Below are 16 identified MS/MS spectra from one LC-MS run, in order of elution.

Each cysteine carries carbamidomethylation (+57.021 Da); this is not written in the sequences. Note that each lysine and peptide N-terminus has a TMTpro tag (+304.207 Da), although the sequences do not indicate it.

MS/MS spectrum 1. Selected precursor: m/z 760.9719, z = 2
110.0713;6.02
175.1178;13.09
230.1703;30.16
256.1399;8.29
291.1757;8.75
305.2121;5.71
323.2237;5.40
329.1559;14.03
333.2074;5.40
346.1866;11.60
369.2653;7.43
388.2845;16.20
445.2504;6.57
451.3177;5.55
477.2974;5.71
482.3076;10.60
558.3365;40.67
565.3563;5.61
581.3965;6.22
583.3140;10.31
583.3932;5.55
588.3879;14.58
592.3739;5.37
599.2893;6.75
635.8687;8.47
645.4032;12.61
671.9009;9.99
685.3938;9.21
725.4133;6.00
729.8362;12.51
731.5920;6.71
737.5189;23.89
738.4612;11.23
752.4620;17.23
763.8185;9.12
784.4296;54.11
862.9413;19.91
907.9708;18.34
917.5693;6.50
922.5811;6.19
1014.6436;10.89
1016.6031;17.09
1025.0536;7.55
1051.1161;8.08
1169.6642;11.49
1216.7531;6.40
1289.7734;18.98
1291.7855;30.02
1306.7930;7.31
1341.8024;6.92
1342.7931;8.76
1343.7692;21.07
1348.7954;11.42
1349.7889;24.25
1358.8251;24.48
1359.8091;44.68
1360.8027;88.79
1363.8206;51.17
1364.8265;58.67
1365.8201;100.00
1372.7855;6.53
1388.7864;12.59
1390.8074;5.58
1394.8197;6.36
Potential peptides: {"KPELVNGR": "99%"}
PTMs: only the fixed ones
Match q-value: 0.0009
Organism: Homo sapiens
Ion assignments: y1 (175.12), whole tag (305.21), y3-NH3 (329.16), y3 (346.19), y4 (445.25), y5 (558.34), b5++ (588.39), b6++ (645.40), b1 (737.52), precursor-NH3++ (752.46), y7 (784.43)

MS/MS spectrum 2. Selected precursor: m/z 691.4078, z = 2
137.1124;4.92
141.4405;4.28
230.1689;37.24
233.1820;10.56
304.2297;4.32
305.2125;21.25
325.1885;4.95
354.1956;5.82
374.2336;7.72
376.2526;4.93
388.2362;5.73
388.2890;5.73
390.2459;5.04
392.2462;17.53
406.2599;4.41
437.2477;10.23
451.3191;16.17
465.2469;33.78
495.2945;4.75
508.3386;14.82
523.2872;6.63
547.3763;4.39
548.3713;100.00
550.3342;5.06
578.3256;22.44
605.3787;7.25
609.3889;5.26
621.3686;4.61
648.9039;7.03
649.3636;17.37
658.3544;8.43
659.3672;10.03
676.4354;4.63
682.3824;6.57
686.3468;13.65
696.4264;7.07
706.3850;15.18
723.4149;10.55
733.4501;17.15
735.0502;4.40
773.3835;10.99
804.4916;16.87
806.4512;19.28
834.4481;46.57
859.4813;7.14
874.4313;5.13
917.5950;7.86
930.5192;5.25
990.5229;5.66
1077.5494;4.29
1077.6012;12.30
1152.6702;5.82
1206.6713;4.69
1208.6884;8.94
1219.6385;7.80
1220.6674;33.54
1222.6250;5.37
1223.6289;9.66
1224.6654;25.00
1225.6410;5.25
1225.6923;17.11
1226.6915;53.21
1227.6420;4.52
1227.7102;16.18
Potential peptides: {"CLAGQPK": "99%"}
PTMs: only the fixed ones
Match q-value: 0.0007
Organism: Homo sapiens
Ion assignments: whole tag (305.21), a1 (437.25), y1 (451.32), b1 (465.25), y2 (548.37), a2 (550.33), b2 (578.33), a3 (621.37), b3 (649.36), y3 (676.44), b4 (706.39), y4 (733.45), y5 (804.49), a5 (806.45), b5 (834.45)

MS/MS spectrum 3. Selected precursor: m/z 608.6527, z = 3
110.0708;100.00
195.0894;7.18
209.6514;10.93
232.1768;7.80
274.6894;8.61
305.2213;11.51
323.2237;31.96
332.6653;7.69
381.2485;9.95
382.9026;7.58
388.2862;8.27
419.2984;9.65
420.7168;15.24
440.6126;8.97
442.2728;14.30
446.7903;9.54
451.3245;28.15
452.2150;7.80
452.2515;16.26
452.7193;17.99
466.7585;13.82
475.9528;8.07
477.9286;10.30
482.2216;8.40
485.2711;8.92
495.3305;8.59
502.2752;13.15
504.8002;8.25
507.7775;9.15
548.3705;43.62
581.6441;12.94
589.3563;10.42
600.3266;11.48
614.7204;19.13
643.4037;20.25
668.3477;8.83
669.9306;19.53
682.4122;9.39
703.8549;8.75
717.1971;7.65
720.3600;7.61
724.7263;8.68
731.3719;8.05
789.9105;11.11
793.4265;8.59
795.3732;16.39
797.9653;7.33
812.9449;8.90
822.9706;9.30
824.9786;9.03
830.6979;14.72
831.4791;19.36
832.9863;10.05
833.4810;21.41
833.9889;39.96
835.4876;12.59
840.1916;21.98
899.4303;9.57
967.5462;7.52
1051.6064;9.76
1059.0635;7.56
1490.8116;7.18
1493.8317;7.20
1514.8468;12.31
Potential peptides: {"M(ox)PDMHVNMPK": "90%"}
PTMs: oxidation on M1
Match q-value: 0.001
Organism: Homo sapiens
Ion assignments: imm(H) (110.07), y2++ (274.69), y1 (451.32), b1 (452.25), internal MHVN (482.22), y2 (548.37), b4-CH4SO (731.37), b4 (795.37)

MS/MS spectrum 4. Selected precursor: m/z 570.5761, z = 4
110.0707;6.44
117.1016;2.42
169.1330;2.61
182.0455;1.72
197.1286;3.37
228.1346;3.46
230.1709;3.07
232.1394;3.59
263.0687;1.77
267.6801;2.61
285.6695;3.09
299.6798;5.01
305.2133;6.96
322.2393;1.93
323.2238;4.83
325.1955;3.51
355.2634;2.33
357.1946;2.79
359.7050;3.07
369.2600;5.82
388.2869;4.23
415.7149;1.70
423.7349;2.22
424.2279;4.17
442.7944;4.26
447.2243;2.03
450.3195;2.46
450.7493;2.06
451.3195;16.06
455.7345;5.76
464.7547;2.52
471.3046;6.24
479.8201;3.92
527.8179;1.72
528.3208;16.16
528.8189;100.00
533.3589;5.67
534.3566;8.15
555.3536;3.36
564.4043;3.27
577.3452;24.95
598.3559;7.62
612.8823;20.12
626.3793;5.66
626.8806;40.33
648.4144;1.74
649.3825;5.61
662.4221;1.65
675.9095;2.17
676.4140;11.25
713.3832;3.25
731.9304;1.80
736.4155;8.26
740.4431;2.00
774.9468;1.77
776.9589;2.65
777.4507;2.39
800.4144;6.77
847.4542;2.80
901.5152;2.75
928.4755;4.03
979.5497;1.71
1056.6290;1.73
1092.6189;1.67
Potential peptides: {"KFGDPVVQSDM(ox)K": "99%"}
PTMs: oxidation on M11
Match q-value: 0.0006
Organism: Homo sapiens
Ion assignments: internal PV-CO (169.13), internal PV (197.13), internal VQ (228.13), internal DM(ox) (263.07), y2-CH4SO++ (267.68), y2++ (299.68), whole tag (305.21), y3-CH4SO++ (325.20), y3++ (357.19), b1++ (369.26), b2++ (442.79), y1 (451.32), y5-H2O++ (455.73), b3++ (471.30), b4++ (528.82), y2-CH4SO (534.36), b5++ (577.35), y2 (598.36), b6++ (626.88), y3-CH4SO (649.38), b7++ (676.41), y3 (713.38), b8-NH3++ (731.93), y4-CH4SO (736.42), b8++ (740.44), b9-H2O++ (774.95), y4 (800.41), y5 (928.48), b4 (1056.63)

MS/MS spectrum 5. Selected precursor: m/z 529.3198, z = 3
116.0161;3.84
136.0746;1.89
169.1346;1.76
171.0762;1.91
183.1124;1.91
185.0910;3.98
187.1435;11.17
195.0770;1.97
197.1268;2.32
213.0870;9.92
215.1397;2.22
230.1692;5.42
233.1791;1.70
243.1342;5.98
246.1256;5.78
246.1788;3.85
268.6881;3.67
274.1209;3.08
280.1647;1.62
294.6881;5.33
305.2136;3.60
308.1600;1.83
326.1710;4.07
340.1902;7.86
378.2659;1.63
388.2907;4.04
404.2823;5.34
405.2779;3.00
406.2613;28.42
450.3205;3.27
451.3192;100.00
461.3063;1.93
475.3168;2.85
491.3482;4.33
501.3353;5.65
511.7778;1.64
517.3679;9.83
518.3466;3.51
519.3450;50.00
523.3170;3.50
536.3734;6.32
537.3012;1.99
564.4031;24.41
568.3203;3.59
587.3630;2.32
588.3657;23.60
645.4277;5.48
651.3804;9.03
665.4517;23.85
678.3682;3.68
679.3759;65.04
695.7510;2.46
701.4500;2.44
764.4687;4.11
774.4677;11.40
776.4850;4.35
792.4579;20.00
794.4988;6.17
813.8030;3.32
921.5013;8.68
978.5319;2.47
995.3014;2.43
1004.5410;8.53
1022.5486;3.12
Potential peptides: {"TICIETIK": "99%"}
PTMs: only the fixed ones
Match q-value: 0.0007
Organism: Homo sapiens
Ion assignments: internal TI-CO (187.14), internal TI-H2O (197.13), internal TI (215.14), internal IE (243.13), internal IC-CO (246.13), internal IC (274.12), whole tag (305.21), a1 (378.27), b1 (406.26), y1 (451.32), a2 (491.35), b2-H2O (501.34), b2 (519.35), precursor-H2O+++ (523.32), y2 (564.40), a3 (651.38), y3 (665.45), b3 (679.38), a4 (764.47), y4-H2O (776.49), b4 (792.46), y4 (794.50), b5 (921.50), b6-H2O (1004.54), b6 (1022.55)

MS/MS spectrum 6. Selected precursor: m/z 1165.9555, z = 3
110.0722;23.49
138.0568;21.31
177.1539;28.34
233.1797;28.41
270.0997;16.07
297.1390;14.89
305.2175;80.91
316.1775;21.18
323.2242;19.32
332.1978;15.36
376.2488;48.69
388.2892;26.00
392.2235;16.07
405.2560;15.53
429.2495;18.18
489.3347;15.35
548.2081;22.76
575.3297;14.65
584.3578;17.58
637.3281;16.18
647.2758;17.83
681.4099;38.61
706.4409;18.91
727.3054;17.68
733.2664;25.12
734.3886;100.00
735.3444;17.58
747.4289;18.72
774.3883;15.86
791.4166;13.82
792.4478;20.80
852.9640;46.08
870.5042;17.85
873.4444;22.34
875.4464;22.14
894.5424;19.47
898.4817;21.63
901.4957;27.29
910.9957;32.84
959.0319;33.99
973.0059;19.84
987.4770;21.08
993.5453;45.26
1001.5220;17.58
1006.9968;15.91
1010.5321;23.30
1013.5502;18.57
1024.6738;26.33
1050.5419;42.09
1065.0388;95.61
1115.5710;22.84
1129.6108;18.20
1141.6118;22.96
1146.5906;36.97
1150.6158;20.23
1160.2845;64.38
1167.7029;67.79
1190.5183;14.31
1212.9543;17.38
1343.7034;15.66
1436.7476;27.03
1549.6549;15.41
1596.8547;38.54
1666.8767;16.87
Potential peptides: {"AIMKDPDDHTVCHLLFANQTEK": "90%"}
PTMs: only the fixed ones
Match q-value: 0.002
Organism: Homo sapiens
Ion assignments: imm(H) (110.07), y3-H2O++ (332.20), b1 (376.25), b2 (489.33), b5++ (584.36), y3 (681.41), y4-NH3 (792.45), y14++ (1001.52), b13++ (1065.04), y7 (1141.61), precursor-NH3+++ (1160.28), b5 (1167.70)

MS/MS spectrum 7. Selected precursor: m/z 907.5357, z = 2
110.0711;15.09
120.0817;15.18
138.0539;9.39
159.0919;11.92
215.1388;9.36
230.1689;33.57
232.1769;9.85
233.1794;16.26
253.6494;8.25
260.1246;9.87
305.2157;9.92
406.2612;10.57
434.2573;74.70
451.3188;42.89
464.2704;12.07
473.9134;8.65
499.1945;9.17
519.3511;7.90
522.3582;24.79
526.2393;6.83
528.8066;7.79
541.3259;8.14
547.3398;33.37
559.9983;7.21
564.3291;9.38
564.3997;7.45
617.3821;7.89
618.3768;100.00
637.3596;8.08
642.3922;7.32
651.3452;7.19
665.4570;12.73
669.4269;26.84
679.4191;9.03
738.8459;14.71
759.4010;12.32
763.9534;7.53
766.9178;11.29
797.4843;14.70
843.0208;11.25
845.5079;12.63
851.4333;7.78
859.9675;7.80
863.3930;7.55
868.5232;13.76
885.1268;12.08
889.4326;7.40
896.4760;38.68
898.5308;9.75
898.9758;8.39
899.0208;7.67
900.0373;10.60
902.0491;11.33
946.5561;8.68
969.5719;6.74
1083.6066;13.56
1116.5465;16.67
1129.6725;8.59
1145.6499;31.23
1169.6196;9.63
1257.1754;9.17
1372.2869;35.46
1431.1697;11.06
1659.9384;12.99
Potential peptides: {"ELALNTAQFAK": "99%"}
PTMs: only the fixed ones
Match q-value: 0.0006
Organism: Homo sapiens
Ion assignments: imm(F) (120.08), whole tag (305.22), a1 (406.26), b1 (434.26), y1 (451.32), a2 (519.35), y2 (522.36), b2 (547.34), b3 (618.38), y3 (669.43), y4 (797.48), b5 (845.51), y5 (868.52), precursor-H2O++ (898.53), precursor-NH3++ (899.02), b6 (946.56), y6 (969.57), y7 (1083.61), b8 (1145.65)

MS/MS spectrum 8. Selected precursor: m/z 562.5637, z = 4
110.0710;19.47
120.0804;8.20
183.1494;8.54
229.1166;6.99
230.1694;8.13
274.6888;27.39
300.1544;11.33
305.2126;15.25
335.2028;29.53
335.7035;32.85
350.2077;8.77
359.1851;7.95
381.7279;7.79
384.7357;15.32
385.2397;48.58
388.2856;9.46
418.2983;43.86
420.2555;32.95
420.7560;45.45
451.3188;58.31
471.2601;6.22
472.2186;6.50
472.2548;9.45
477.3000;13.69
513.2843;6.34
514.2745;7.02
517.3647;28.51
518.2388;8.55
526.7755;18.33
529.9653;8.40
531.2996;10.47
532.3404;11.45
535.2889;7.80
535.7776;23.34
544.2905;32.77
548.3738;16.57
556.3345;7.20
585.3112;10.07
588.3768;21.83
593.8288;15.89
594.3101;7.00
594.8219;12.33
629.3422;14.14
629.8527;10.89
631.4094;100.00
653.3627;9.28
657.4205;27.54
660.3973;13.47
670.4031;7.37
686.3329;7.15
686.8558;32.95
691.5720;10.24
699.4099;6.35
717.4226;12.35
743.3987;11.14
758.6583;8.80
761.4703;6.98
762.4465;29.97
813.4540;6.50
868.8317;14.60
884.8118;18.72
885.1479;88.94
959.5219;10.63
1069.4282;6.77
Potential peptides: {"LVNMLDAVQENQHK": "99%"}
PTMs: only the fixed ones
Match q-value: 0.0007
Organism: Homo sapiens
Ion assignments: imm(H) (110.07), internal LD (229.12), internal LDA (300.15), whole tag (305.21), y3-NH3++ (350.21), b1 (418.30), y1 (451.32), y5-H2O++ (471.26), b2 (517.36), y6-H2O++ (535.29), y6-NH3++ (535.78), y6++ (544.29), y7-NH3++ (585.31), y2 (588.38), y7++ (593.83), y8++ (629.34), b3 (631.41), y9++ (686.86), y3-NH3 (699.41), y10++ (743.40), b4 (762.45), y4-NH3 (813.45), y5 (959.52)

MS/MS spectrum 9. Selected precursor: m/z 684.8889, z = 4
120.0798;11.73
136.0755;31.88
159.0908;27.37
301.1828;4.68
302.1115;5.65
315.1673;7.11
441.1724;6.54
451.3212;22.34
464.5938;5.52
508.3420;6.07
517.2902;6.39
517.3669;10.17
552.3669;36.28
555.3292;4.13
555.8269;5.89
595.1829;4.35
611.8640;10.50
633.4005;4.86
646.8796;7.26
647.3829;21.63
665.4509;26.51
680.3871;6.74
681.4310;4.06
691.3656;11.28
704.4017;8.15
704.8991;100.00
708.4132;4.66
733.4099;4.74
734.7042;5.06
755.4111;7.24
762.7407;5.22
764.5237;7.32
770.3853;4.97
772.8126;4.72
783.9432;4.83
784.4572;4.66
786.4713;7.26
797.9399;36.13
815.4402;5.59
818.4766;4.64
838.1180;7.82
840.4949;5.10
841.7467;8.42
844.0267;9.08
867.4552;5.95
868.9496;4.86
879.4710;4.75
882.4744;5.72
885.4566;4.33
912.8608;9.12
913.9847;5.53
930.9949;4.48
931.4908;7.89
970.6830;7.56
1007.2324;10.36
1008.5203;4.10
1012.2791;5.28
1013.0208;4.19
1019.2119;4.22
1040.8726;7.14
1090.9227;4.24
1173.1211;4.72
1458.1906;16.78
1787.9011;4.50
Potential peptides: {"KEENLADWYSQVITK": "99%"}
PTMs: only the fixed ones
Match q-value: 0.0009
Organism: Homo sapiens
Ion assignments: imm(Y) (136.08), imm(W) (159.09), internal DW (302.11), internal SQV (315.17), y1 (451.32), y2 (552.37), b4++ (555.33), b5++ (611.86), b6++ (647.38), y3 (665.45), precursor-H2O++++ (680.39), b7++ (704.90), y4 (764.52), b8++ (797.94), b9++ (879.47), b10-H2O++ (913.98)

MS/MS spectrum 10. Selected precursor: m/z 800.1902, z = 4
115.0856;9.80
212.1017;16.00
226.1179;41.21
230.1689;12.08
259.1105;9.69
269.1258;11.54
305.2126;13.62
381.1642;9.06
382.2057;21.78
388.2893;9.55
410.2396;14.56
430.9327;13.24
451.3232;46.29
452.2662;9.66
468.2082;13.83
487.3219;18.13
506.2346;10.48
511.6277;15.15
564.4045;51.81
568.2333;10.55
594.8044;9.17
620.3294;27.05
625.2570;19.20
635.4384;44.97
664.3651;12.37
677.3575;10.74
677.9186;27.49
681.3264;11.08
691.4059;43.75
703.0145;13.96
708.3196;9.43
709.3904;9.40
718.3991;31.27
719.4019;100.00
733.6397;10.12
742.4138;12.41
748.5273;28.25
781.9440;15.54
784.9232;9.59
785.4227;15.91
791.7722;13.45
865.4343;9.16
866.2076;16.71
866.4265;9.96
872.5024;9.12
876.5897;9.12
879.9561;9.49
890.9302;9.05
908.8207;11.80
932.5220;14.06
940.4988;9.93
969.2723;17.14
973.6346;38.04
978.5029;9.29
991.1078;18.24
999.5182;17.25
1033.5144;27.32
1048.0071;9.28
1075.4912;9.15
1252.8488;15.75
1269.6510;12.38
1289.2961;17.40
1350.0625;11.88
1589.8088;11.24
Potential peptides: {"GSGGGVPGGSETGGLGGPGTPGGGLPQLALK": "90%"}
PTMs: only the fixed ones
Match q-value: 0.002
Organism: Homo sapiens
Ion assignments: internal PGG (212.10), internal GGPG (269.13), whole tag (305.21), internal PGGGL (382.21), internal PQLA (410.24), y1 (451.32), y6++ (487.32), y2 (564.40), b5 (620.33), y3 (635.44), y11++ (677.92), a6 (691.41), b6 (719.40), y4 (748.53), y5 (876.59), y6 (973.63), b10-H2O (999.52)

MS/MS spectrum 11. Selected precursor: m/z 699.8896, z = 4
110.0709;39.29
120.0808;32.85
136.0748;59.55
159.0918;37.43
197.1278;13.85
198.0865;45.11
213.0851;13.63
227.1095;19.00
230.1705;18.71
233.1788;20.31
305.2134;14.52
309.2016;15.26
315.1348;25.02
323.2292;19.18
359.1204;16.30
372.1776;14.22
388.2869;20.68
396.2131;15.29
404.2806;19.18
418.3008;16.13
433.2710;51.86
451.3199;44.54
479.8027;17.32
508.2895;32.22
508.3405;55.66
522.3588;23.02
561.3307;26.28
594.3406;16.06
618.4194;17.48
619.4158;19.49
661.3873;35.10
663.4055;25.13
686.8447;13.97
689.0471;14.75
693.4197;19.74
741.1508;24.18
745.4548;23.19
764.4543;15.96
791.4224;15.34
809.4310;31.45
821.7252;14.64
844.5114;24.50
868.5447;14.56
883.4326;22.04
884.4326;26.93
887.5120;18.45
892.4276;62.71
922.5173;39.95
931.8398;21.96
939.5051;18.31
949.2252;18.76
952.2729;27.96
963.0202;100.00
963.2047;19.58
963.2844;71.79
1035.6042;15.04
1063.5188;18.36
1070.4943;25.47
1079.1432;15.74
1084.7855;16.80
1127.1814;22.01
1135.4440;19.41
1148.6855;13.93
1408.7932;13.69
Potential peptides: {"TSTASGLLLWQGVEVGEAGQGK": "90%"}
PTMs: only the fixed ones
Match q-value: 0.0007
Organism: Homo sapiens
Ion assignments: imm(W) (159.09), whole tag (305.21), y1 (451.32), y2 (508.34), b3 (594.34), y4 (693.42), y5 (764.45), b6-H2O (791.42), b6 (809.43), b7 (922.52), b8 (1035.60), b9 (1148.69)

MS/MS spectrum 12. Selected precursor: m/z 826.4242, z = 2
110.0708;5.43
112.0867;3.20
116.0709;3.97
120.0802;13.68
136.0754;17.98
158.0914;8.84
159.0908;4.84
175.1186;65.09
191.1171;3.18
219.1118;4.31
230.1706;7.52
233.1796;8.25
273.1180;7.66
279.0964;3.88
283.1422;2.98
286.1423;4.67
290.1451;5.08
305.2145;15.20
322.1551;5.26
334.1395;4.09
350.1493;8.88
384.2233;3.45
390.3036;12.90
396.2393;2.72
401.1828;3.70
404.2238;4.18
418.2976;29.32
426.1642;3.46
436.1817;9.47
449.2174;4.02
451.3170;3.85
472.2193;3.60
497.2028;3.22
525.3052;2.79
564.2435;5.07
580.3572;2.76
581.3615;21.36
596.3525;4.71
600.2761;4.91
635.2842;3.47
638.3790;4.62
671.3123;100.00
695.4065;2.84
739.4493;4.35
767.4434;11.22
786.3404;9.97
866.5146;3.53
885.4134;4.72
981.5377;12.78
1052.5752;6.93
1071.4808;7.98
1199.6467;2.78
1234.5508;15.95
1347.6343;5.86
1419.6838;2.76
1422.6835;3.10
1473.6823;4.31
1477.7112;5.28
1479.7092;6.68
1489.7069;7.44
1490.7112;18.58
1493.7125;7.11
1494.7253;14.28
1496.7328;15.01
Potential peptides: {"LYWVDAFYDR": "99%"}
PTMs: only the fixed ones
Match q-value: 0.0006
Organism: Homo sapiens
Ion assignments: imm(R-NH3) (112.09), imm(F) (120.08), imm(Y) (136.08), y1-NH3 (158.09), imm(W) (159.09), y1 (175.12), internal AF-CO (191.12), internal AF (219.11), y2-NH3 (273.12), internal YD (279.10), y2 (290.15), whole tag (305.21), internal YW-CO (322.16), internal DAF (334.14), internal YW (350.15), a1 (390.30), internal WVD (401.18), b1 (418.30), internal FYD (426.16), y3-NH3 (436.18), internal YWV (449.22), internal WVDA (472.22), internal DAFY (497.20), internal YWVD (564.24), b2 (581.36), y4 (600.28), y5 (671.31), a3 (739.45), b3 (767.44), y6 (786.34), b4 (866.51), y7 (885.41), b5 (981.54), b6 (1052.58), y8 (1071.48), b7 (1199.65), y9 (1234.55), b9 (1477.71)

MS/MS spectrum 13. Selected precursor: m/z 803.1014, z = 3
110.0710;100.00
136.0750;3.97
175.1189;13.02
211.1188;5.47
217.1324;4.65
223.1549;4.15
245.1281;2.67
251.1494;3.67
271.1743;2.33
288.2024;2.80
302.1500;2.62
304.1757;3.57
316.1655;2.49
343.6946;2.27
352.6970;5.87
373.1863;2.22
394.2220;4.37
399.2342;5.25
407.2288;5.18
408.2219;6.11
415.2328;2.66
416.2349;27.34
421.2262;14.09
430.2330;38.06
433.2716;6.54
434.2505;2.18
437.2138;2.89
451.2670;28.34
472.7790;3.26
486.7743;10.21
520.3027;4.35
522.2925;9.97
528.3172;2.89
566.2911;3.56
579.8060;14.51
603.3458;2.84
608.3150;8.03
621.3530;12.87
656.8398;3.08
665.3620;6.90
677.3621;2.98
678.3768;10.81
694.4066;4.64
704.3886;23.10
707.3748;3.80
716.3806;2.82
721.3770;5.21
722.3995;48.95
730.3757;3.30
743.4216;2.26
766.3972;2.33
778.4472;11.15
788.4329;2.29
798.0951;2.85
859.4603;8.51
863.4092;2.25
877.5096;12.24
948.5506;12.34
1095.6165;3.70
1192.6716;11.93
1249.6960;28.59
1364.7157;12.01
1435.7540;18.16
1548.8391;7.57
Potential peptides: {"QSTTHLADGPFAVLVDYIR": "99%"}
PTMs: only the fixed ones
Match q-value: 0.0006
Organism: Homo sapiens
Ion assignments: imm(H) (110.07), imm(Y) (136.08), y1 (175.12), internal PF-CO (217.13), internal HL-CO (223.15), internal PF (245.13), internal HL (251.15), y2-NH3 (271.17), y2 (288.20), internal GPF (302.15), internal PFA (316.17), internal GPFA (373.19), internal PFAV (415.23), b5-H2O++ (421.23), b5++ (430.23), b1 (433.27), internal HLAD (437.21), y3 (451.27), b6++ (486.77), b2 (520.30), b7++ (522.29), internal PFAVL (528.32), y4 (566.29), b8++ (579.81), b3-H2O (603.35), b9++ (608.32), b3 (621.35), b10++ (656.84), y5 (665.36), a4 (694.41), b4-H2O (704.39), b11-H2O++ (721.38), b4 (722.40), b11++ (730.38), y6 (778.45), b5 (859.46), y7 (877.51), y8 (948.55), y9 (1095.62), y10 (1192.67), y11 (1249.70), y12 (1364.72), y13 (1435.75), y14 (1548.84)

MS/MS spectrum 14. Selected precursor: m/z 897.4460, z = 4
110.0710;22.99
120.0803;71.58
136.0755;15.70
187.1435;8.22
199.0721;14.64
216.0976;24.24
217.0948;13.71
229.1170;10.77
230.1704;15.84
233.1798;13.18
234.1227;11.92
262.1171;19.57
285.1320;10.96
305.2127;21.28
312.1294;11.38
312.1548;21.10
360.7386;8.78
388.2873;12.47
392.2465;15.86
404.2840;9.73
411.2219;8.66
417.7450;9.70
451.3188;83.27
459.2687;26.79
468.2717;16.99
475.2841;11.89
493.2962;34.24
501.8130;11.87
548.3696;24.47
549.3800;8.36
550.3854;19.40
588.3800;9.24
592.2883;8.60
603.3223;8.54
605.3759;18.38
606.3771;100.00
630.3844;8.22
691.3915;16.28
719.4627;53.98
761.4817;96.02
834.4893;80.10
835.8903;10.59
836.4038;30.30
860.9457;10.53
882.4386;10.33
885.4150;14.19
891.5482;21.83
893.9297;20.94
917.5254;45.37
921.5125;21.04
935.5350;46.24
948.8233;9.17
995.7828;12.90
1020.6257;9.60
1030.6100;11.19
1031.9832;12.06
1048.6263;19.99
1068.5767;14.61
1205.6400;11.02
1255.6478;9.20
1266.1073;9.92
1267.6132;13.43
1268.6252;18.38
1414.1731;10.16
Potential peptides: {"STLIDTLFNTNFEDYESSHFCPNVK": "99%"}
PTMs: only the fixed ones
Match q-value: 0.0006
Organism: Homo sapiens
Ion assignments: imm(H) (110.07), imm(F) (120.08), imm(Y) (136.08), internal NT (216.10), internal ID (229.12), internal FN-CO (234.12), internal FN (262.12), internal HF (285.13), whole tag (305.21), internal SSH (312.13), b1 (392.25), y1 (451.32), b2-H2O (475.28), b2 (493.30), y2 (550.39), y7++ (603.32), b3 (606.38), b4 (719.46), y4 (761.48), b5 (834.49), y11++ (836.40), y12-NH3++ (885.42), y12++ (893.93), b6-H2O (917.53), y5 (921.51), b6 (935.54), a7 (1020.63), b7-H2O (1030.61), y14++ (1031.98), b7 (1048.63), y6 (1068.58), y7 (1205.64)

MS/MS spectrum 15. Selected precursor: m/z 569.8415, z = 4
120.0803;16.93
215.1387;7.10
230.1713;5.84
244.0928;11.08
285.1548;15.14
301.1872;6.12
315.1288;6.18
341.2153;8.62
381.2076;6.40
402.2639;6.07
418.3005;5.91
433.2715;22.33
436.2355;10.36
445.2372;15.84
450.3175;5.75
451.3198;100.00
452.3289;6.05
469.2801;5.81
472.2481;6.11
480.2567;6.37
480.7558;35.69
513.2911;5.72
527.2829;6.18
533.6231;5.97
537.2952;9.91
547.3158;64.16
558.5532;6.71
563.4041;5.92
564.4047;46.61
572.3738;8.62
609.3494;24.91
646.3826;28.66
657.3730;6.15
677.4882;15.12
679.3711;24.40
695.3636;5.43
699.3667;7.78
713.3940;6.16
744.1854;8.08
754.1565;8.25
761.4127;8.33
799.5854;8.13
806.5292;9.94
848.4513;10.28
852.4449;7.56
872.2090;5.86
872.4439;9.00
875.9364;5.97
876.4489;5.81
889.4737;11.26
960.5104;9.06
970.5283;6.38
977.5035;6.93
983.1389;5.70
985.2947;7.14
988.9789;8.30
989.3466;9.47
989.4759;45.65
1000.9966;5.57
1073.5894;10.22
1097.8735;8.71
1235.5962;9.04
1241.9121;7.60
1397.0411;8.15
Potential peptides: {"QNVDQALLNGLELLK": "99%"}
PTMs: only the fixed ones
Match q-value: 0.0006
Organism: Homo sapiens
Ion assignments: internal DQ (244.09), internal LNG (285.15), internal DQA (315.13), internal LLN (341.22), b1 (433.27), y1 (451.32), b2 (547.32), y2 (564.40), b3 (646.38), y3 (677.49), b4 (761.41), y4 (806.53), b5-NH3 (872.44), b5 (889.47), b6 (960.51), b7 (1073.59)

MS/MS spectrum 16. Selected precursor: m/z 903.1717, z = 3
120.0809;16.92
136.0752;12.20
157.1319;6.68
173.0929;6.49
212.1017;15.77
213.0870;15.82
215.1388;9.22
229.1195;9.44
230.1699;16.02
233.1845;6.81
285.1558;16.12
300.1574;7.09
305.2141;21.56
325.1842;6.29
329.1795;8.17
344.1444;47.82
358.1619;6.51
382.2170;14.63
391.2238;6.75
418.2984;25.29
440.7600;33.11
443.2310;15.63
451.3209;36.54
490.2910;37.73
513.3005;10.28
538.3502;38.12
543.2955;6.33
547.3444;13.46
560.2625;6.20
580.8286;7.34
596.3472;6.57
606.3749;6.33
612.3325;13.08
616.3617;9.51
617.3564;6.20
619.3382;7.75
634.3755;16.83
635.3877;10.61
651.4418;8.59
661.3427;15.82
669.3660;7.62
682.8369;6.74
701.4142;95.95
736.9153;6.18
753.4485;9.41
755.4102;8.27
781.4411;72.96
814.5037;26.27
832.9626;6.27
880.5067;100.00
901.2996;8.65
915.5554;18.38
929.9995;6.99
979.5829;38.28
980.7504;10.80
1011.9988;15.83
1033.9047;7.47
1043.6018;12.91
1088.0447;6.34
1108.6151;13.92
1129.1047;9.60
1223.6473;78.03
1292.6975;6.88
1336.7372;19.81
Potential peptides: {"IESFVVEDIATGVQTLYSK": "99%"}
PTMs: only the fixed ones
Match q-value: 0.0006
Organism: Homo sapiens
Ion assignments: imm(F) (120.08), imm(Y) (136.08), internal AT (173.09), internal TL (215.14), internal VE (229.12), internal GVQ (285.16), internal DIA (300.16), whole tag (305.21), internal VQT (329.18), internal VED (344.14), internal EDI (358.16), b1 (418.30), y1 (451.32), y6-H2O++ (513.30), y2 (538.35), b2 (547.34), a3 (606.37), b3-H2O (616.36), b3 (634.38), y3 (701.41), a4 (753.45), b4 (781.44), y4 (814.50), b5 (880.51), y5 (915.56), b6 (979.58), y6 (1043.60), b7 (1108.62), b8 (1223.65), b9 (1336.74)

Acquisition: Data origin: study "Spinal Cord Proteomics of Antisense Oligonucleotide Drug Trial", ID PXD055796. Sample source (organism): Homo sapiens. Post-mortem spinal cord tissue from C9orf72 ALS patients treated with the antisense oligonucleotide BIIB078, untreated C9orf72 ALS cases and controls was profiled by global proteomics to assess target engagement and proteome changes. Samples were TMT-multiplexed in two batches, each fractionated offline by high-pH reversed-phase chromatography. Sample details: run type: fraction series; material: spinal cord tissue; extract: high-pH reversed-phase peptide fraction; fraction: 06. Digested with trypsin. MS/MS on Orbitrap Astral, fragmentation by HCD.